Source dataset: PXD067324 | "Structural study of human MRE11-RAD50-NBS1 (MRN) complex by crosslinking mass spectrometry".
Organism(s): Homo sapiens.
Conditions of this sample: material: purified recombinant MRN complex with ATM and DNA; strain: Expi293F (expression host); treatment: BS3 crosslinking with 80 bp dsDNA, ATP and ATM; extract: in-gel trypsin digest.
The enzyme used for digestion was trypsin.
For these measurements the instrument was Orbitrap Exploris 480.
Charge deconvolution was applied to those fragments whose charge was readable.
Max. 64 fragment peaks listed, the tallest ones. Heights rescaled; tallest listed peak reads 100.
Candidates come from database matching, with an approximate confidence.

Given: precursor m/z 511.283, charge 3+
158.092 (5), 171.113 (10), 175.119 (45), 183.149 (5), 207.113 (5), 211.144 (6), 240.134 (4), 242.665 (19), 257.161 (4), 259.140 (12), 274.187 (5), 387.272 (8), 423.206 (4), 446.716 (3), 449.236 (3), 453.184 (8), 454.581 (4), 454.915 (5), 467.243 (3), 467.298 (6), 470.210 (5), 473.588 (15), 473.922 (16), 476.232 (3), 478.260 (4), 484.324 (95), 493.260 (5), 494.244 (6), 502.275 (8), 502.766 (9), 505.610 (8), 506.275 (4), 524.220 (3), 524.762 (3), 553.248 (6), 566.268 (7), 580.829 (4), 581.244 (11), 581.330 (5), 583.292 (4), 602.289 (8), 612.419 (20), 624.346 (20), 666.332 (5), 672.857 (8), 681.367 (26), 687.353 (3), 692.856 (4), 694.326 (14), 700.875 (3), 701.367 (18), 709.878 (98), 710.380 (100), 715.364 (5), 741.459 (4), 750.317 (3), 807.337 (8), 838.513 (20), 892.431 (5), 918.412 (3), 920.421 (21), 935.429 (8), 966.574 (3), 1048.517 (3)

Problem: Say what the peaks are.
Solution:
y1: 175.119
y2: 274.187
y3: 387.272
y4: 484.324
y4(2+): 242.665
y5: 612.419
y6: 741.459
y7: 838.513
y8: 966.574
y9(2+): 580.829
y10(2+): 624.346
y11(2+): 681.367
y11(3+): 454.581
y12(2+): 709.878
y12(3+): 473.588
b2: 171.113
b5: 566.268
b6: 694.326
b8: 920.421
b9: 1048.517
b9(2+): 524.762
y1-NH3: 158.092
y4-NH3: 467.298
y11-NH3(2+): 672.857
y12-H2O(2+): 700.875
y12-NH3(2+): 701.367
a3: 257.161
a6: 666.332
a8: 892.431
prec-NH3(3+): 505.610
int. PL-CO: 183.149
int. PL: 211.144
int. GNSH(cam): 453.184
int. NSH(cam)Q: 524.220
y11(3+) iso1: 454.915
y12(3+) iso1: 473.922
y9(2+) iso1: 581.330
y12(2+) iso1: 710.380

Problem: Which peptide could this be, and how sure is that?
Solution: LGNSH(cam)QPEKPLVR, probability 90%